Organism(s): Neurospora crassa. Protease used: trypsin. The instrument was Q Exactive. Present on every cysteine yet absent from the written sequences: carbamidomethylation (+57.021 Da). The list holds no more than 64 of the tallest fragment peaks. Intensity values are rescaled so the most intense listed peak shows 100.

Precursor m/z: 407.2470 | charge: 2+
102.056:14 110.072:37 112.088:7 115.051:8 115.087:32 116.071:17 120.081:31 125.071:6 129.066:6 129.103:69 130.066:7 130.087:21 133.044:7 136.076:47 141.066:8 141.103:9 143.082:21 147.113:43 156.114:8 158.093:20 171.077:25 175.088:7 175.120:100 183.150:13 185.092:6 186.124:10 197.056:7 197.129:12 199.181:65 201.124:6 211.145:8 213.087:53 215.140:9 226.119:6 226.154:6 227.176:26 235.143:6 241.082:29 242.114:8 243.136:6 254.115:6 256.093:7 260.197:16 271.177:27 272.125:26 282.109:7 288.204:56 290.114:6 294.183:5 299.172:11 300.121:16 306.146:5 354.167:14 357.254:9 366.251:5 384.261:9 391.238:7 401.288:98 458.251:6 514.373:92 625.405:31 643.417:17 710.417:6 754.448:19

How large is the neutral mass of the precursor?
812.479 Da, calculated as (m/z − 1.00728) × 2.

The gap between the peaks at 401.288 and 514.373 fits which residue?
The gap comes to 113.085. The residue that fits is leucine or isoleucine (L/I), residue mass 113.084.

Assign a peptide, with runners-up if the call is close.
{"[+42.0106]-AADLLLR": "99%"}

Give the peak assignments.
y1+ 175.120 | y2+ 288.204 | y3+ 401.288 | y4+ 514.373 | b2+ 185.092 | b3+ 300.121 | y1-NH3+ 158.093 | y2-NH3+ 271.177 | y3-NH3+ 384.261 | b3-H2O+ 282.109 | a3+ 272.125 | imm(R-NH3) 112.088

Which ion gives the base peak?
That peak, m/z 175.120, is y1+: the last residue (R), charge 1+.

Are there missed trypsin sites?
Count: 0.

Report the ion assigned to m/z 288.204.
Ion y2+ is the peak at m/z 288.204: the last 2 residues (LR), charge 1+.

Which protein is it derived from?
Uncharacterized protein (NCU06533, Q7S894), residues 2 to 8.